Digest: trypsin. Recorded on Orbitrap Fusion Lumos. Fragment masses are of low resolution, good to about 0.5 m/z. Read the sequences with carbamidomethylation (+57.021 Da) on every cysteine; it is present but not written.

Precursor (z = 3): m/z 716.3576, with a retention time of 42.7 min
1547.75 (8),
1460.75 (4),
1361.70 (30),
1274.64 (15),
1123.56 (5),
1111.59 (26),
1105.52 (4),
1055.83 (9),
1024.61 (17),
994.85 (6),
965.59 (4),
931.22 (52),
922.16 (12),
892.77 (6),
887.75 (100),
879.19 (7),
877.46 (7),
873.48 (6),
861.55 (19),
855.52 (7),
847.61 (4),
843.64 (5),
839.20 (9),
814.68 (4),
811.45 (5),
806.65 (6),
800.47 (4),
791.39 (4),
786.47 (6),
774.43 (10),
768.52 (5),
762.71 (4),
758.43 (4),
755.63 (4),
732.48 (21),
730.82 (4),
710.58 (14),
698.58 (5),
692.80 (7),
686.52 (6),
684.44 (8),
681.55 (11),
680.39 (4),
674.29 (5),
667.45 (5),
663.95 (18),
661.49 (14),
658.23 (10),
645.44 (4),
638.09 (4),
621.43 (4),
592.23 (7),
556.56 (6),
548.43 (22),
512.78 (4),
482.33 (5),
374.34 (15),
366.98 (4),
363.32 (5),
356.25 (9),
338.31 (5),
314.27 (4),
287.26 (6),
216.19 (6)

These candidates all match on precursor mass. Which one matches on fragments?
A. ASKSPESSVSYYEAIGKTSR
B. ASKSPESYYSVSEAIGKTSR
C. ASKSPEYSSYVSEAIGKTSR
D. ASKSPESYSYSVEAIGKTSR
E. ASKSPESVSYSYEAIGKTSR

Choice E, ASKSPESVSYSYEAIGKTSR. Counting the matched b and y ions gives 24 for A, 18 for B, 17 for C, 18 for D and 29 for E.

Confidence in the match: confident, 99%
Peak annotations:
363.32  y3
548.43  y5
661.49  y6
732.48  y7
861.55  y8
1024.61  y9
512.78  y9++
1111.59  y10
556.56  y10++
1274.64  y11
638.09  y11++
1361.70  y12
681.55  y12++
1460.75  y13
1547.75  y14
774.43  y14++
839.20  y15++
887.75  y16++
931.22  y17++
663.95  y18+++
287.26  b3
374.34  b4
786.47  b8
873.48  b9
1123.56  b11
800.47  b15++
922.16  y17-H2O++
356.25  b4-H2O
768.52  b8-H2O
855.52  b9-H2O
1105.52  b11-H2O
791.39  b15-H2O++
758.43  a8
710.58  precursor-H2O+++